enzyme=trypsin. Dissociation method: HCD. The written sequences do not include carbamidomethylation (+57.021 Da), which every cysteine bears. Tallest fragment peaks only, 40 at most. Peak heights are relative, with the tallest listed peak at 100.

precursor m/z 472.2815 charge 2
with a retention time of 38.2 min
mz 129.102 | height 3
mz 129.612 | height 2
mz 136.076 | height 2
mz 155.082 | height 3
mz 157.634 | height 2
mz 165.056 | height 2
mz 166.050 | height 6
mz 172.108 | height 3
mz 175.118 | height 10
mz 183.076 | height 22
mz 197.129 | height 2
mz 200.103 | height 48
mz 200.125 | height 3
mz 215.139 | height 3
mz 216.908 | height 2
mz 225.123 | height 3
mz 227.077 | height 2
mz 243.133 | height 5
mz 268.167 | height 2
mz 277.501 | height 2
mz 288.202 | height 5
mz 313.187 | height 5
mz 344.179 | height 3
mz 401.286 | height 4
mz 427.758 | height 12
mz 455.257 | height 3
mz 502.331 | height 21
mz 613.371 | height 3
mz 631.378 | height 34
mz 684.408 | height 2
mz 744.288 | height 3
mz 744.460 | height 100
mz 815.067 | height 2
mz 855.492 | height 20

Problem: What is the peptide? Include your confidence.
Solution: AQLETILR
Est. probability: 0.99
Other contenders: none found

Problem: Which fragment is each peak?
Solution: {"172.108": "a2+", "175.118": "y1+", "183.076": "b2-NH3+", "197.129": "internal-TI-H2O", "200.103": "b2+", "215.139": "internal-TI", "225.123": "internal-LE-H2O", "243.133": "internal-LE", "288.202": "y2+", "313.187": "b3+", "344.179": "internal-LET", "401.286": "y3+", "427.758": "y7-H2O++", "502.331": "y4+", "613.371": "y5-H2O+", "631.378": "y5+", "744.460": "y6+", "855.492": "y7-NH3+"}

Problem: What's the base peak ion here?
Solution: The signal at m/z 744.460 is annotated y6+: the last 6 residues (LETILR), charge 1+.